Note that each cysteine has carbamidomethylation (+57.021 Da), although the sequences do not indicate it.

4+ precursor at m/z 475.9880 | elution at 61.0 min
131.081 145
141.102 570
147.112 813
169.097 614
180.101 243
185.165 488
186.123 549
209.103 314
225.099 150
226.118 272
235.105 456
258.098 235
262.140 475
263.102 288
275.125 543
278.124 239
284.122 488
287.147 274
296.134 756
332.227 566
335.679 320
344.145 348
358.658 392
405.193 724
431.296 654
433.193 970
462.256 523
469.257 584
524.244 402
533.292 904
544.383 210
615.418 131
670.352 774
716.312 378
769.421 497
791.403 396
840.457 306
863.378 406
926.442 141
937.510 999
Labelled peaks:
a2 131.08
internal PA-CO 141.10
y1 147.11
internal PA 169.10
internal HA 209.10
internal SH 225.10
y2 262.14
internal DF 263.10
internal HH 275.13
b3-H2O 278.12
internal PAD 284.12
b3 296.13
y6^2+ 335.68
b7^2+ 358.66
b4 433.19
y4 462.26
y9^2+ 469.26
y5 533.29
y6 670.35
b7 716.31
y7 769.42
y8 840.46
b8 863.38
y9 937.51
Leading candidate: ASHHPADFTPAVHASLDK
Estimated probability: 0.99
Molecular formula: C84H125N25O26; Monoisotopic mass: 1899.9228 Da; Error: +0.1 ppm; Explained intensity: 67%; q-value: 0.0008; Precursor neutral mass: 1899.923 Da; Termini: one end was not made by the enzyme

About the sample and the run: Proteins were cut into peptides with trypsin. Spectra from Q Exactive Plus.